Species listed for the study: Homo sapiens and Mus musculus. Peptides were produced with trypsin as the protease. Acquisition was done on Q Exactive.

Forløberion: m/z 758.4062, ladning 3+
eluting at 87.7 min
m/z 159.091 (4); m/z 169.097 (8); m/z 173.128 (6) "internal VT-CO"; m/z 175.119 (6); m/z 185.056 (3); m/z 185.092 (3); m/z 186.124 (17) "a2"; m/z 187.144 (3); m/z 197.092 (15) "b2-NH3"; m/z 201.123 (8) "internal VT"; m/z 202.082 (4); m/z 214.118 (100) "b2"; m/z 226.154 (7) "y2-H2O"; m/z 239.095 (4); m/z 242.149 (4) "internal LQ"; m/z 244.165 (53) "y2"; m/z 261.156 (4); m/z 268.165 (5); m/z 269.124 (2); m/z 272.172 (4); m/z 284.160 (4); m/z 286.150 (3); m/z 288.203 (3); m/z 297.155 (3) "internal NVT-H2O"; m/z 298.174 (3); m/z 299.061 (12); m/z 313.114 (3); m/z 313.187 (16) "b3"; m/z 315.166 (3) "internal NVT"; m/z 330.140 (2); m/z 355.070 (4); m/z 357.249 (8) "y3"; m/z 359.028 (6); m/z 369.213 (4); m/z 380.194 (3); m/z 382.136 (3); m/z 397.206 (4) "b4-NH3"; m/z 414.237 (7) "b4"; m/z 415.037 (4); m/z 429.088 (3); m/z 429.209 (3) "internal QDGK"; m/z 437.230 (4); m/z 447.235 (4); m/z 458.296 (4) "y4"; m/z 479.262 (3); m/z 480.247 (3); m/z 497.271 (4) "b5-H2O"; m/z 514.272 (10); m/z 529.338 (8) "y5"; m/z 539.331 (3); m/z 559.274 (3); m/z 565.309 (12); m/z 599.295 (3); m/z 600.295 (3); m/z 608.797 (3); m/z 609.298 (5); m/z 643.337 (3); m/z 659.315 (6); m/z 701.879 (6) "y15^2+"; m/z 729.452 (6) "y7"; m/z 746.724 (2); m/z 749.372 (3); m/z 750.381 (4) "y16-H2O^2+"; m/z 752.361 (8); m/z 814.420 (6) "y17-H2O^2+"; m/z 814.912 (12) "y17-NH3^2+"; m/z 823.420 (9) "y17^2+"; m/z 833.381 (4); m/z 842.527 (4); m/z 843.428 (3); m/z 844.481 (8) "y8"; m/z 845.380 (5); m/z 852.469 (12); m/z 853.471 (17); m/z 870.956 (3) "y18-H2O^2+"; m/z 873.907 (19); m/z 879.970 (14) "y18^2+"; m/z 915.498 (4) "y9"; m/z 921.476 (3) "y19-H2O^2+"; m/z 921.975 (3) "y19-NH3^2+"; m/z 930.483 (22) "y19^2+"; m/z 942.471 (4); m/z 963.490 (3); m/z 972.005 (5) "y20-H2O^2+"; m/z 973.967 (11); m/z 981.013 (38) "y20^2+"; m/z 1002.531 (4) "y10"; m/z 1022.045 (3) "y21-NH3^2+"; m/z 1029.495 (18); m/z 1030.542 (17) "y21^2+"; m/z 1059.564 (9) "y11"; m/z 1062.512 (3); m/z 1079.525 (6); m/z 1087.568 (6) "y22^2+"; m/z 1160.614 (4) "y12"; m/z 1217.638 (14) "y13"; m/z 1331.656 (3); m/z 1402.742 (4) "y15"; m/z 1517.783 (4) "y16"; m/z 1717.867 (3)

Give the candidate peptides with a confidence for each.
* VNVTTLQDGKGTGSADSIATLPK | near certain, 99%